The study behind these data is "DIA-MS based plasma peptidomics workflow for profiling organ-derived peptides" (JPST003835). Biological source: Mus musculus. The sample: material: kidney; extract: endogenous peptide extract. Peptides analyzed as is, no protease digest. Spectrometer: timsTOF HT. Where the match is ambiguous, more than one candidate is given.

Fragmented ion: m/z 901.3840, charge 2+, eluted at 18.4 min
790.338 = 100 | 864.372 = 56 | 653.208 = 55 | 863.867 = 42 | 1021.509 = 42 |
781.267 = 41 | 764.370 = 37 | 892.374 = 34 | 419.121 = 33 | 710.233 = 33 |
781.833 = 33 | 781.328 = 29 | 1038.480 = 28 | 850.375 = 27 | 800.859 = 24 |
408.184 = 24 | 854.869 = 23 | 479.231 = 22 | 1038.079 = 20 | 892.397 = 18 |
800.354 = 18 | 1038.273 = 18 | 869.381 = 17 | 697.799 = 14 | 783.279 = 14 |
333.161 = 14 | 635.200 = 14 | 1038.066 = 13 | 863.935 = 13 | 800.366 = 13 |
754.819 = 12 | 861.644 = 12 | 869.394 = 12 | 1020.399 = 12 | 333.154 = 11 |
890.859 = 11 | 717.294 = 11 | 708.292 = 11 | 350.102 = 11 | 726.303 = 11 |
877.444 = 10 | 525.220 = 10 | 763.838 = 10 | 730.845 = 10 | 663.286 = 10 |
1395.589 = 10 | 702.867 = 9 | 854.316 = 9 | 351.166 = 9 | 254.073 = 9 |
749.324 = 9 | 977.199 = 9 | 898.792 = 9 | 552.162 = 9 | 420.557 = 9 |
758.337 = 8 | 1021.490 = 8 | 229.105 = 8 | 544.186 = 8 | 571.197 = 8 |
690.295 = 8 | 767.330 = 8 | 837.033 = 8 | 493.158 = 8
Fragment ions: 333.154 y4-18 | 350.102 int. DSM(+15.99) | 351.166 y4 | 408.184 y5 | 419.121 b4-18 | 479.231 y6 | 552.162 b5 | 635.200 b6-18 | 653.208 b6 | 697.799 b14(2+) | 710.233 b7 | 717.294 b15-18(2+) | 726.303 b15(2+) | 754.819 b16(2+) | 764.370 y8 | 781.267 b8 | 781.328 b17-18(2+) | 781.833 b17-17(2+) | 790.338 b17(2+) | 800.354 y17(2+) | 800.859 y17(2+) iso1 | 854.869 b18-18(2+) | 863.867 b18(2+) | 864.372 b18(2+) iso1 | 869.394 p-64(2+) | 877.444 y9 | 892.374 p-18(2+) | 1020.399 b11-18 | 1021.509 y11
Possible sequences:
1) SDSM(+15.99)DTGAGSIREAGGAFG (99%)
PTMs: oxidation on M4
Theoretical neutral mass: 1800.7585 Da
Mass error: -2.8 ppm
Share of listed intensity explained: 65%
Protein: ATPase inhibitor, mitochondrial (Atp5if1, O35143)
Species: Mus musculus
Order not fixed by the main ion series: S1-D2, S3-D5, G9-S10, R12-E13